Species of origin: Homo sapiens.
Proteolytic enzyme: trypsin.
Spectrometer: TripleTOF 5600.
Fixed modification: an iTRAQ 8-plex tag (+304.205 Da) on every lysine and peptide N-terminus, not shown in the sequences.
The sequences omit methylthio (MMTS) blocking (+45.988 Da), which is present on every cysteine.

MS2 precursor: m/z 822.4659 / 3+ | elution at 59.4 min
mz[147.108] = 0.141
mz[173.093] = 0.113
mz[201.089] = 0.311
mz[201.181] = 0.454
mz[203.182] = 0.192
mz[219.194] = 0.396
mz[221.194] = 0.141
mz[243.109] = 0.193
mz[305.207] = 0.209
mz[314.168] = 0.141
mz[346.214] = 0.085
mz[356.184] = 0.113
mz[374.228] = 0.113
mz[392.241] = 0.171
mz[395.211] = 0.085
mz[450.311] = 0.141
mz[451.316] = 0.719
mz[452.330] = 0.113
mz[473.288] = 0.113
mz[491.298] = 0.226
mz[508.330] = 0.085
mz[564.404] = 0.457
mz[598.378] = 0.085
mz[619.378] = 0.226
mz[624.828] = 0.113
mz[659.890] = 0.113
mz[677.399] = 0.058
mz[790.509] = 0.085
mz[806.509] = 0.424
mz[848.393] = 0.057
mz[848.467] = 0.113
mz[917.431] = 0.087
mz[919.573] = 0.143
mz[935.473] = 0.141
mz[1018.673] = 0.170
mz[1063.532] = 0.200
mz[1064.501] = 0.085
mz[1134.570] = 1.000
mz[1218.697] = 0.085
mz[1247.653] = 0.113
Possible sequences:
  SVQNDSQAIAEVLNQLK	secure
Mods: only the fixed ones
Molecular formula: C92[13C]14H181N29[15N]2O35
Matched intensity: 56%
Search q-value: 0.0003
Protein: Desmoplakin (DSP, P15924)
Fragment annotation:
1134.570	b8
451.316	y1
564.404	y2
806.509	y4
201.089	AE internal
619.378	b3
1063.532	b7
243.109	QN internal
392.241	b1
1018.673	y6
919.573	y5
314.168	IAE internal
935.473	b6
1247.653	b9
173.093	AE-CO internal